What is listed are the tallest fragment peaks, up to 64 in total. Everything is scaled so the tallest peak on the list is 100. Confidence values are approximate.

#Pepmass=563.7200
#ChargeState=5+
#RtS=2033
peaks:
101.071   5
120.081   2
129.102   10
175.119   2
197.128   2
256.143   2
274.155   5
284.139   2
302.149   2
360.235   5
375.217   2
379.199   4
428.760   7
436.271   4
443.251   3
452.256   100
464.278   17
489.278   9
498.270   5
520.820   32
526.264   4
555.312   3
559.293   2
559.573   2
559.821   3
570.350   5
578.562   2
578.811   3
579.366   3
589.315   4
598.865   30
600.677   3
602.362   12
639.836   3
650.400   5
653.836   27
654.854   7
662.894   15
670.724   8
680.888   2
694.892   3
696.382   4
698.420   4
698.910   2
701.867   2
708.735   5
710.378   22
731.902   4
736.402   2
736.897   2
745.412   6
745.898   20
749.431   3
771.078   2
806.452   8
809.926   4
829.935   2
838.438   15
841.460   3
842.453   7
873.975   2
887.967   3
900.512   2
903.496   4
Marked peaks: 520.820 (y10++), 598.865 (y12++), 653.836 (b11++), 710.378 (b12++), 745.898 (b13++), 464.278 (y9++), 838.438 (b15++), 662.894 (y13++), 428.760 (y8++), 570.350 (y11++), 101.071 (imm(Q)), 589.315 (b10++), 809.926 (b14++), 887.967 (b16++), 736.897 (b13-H2O++), 559.293 (b15+++), 375.217 (b3+), 701.867 (b12-NH3++), 120.081 (imm(F)), 175.119 (y1+)
Candidate peptides:
  FARPHRPSVEELAQGVLAGNRALLGR | high, 90%
Monoisotopic mass: 2813.5525 Da
Matched intensity: 44%
Cleavages seen: 11 of 25
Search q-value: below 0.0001

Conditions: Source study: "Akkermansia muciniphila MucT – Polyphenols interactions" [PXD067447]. The sample is from Akkermansia muciniphila ATCC BAA-835. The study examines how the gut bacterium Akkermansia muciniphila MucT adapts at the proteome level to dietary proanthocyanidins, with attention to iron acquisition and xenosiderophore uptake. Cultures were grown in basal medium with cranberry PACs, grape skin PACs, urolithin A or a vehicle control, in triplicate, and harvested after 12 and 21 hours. Experimental condition: strain: MucT (ATCC BAA-835); material: cells; medium: basal medium; treatment: vehicle control; time: 21 h. Protein cleavage by trypsin. Setup: Orbitrap Exploris 480, HCD.